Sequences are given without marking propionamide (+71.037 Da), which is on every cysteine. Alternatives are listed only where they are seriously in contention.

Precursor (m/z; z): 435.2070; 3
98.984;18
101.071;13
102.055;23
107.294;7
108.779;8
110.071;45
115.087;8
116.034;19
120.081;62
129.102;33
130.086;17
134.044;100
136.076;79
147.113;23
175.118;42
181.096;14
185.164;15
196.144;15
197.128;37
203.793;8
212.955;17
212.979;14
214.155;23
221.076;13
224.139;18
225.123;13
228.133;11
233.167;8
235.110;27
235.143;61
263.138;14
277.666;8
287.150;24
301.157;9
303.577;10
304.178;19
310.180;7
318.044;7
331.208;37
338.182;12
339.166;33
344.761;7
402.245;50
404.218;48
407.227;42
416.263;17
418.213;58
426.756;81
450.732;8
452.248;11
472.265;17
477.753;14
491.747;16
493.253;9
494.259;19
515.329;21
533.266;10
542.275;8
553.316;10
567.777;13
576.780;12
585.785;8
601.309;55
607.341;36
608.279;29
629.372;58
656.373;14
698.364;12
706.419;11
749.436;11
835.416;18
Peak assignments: y1 +D (134.04); y2 +S (221.08); b2 +FR (304.18); b4 +PA (472.27); b5 +E (601.31); b5(2+) (301.16); b6 +P (698.36); b7 +H (835.42); b7(2+) (418.21); b8(2+) +F (491.75); b9(2+) +T (542.28); b10(2+) +S (585.79); y1-H2O (116.03); b2-NH3 (287.15); b9-H2O(2+) (533.27); b10-H2O(2+) (576.78); imm. E (102.06); imm. H (110.07); imm. F (120.08)
ID: FRPAEPHFTSD (confidence 99%)
Elemental formula: C59H82N16O18
Monoisotopic mass: 1302.5993 Da
Precursor error: -0.1 ppm
Explained intensity: 31%
Organism: Bos taurus
Order not fixed by the main ion series: F1-R2, P3-A4

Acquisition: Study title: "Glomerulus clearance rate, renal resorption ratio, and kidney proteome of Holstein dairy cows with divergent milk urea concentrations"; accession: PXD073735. Organism(s): Bos taurus. Experimental condition: strain: German Holstein; material: kidney cortex and medulla; medium: total mixed ration, 15% crude protein. Enzymatic digestion was performed using trypsin. MS instrument: Q Exactive HF.